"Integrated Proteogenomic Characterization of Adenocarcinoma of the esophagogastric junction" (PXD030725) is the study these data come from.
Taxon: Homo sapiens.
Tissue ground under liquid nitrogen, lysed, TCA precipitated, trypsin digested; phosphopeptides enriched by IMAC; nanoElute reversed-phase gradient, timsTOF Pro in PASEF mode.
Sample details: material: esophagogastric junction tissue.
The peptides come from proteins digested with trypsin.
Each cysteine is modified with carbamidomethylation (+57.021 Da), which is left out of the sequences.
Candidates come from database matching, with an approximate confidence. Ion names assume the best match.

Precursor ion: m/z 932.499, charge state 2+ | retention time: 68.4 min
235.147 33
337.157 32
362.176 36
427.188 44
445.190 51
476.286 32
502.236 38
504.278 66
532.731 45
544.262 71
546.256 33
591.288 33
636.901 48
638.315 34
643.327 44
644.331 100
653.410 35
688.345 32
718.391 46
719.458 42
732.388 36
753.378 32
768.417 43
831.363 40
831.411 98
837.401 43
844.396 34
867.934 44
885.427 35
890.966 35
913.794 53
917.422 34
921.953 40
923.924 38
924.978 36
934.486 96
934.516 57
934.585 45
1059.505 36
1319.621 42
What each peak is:
b4	504.278
y7	732.388
a4	476.286
Match: FDKLCLELLNVGVESK - 0.60; something unlisted - 0.40
Measured neutral mass: 1862.983 Da